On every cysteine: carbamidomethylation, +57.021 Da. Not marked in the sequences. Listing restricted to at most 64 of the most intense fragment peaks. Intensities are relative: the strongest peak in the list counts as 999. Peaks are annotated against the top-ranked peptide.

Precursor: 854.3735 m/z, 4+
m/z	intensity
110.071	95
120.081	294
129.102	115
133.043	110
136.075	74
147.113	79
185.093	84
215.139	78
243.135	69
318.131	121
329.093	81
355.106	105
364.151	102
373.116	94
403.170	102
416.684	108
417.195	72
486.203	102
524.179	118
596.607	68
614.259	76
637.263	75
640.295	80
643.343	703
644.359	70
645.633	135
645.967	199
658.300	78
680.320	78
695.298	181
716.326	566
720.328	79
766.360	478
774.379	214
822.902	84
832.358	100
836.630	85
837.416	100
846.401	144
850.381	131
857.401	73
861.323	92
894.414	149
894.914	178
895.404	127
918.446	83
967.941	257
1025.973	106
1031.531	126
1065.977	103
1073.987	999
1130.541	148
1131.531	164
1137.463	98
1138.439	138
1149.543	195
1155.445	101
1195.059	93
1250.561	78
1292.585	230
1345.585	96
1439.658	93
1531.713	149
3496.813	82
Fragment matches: Imm-H 110.071 | Imm-F 120.081 | Imm-C(cam) 133.043 | Imm-Y 136.075 | internal LE-CO 215.139 | internal LE 243.135 | internal SFE 364.151 | b3-NH3 373.116 | y6²⁺ 416.684 | b4-NH3 486.203 | internal ECSF 524.179 | y14³⁺ 596.607 | b5-H2O 614.259 | y15³⁺ 645.633 | y15³⁺ 13C 645.967 | y5 695.298 | y17³⁺ 716.326 | y11²⁺ 720.328 | y6 832.358 | b7-H2O 861.323 | y14²⁺ 894.414 | y14²⁺ 13C 894.914 | y15²⁺ 967.941 | y17²⁺ 1073.987 | y18²⁺ 1130.541 | b9-NH3 1138.439 | b9 1155.445 | y19²⁺ 1195.059 | y10 1292.585 | y11 1439.658
Call: QTCLECSFEIPDFPNHFPTYVHCSLCR, high, 90%
Modified residues: only the fixed ones
Formula: C149H216N40O45S4
Theoretical neutral mass: 3413.4726 Da
Mass error: -2.3 ppm
Explained intensity: 53%
Bonds covered: 9 of 26
Protein: Pogo transposable element with ZNF domain (POGZ, Q7Z3K3)
Species: Homo sapiens

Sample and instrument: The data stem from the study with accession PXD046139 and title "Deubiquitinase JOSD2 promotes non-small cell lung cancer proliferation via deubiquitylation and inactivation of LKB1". Material from Homo sapiens was analysed. Sample details: material: cell lysate affinity pull-down. For digestion, trypsin was used. Fragmentation: HCD; instrument: Q Exactive Plus.